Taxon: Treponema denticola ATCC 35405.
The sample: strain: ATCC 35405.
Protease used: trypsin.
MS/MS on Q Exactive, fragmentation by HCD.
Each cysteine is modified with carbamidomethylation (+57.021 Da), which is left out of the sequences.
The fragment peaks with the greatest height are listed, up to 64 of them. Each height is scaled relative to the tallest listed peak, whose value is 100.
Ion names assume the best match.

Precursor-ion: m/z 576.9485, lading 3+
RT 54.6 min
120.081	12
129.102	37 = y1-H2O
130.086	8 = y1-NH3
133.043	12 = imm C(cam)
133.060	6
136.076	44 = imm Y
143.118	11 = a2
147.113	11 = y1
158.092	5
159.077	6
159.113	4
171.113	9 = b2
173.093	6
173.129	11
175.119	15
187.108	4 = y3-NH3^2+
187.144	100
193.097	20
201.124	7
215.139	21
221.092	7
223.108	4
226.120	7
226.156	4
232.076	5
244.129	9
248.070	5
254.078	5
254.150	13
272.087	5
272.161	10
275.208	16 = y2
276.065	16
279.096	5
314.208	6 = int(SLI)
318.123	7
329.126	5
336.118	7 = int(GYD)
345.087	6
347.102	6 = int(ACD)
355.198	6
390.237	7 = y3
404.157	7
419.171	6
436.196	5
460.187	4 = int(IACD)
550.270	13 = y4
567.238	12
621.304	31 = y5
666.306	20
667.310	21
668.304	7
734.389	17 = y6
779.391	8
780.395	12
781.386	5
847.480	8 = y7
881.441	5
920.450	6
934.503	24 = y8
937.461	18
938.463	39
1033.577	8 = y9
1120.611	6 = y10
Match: IGYDCSVSLIACDKK (99%)
Mods: only the fixed ones; Molecular formula: C73H121N19O25S2; Mass error: +0.8 ppm; Share of listed intensity explained: 37%; From protein: RNA-binding protein KhpB (khpB, Q73JM2); Position in protein: 103-117; Precursor neutral mass: 1727.824 Da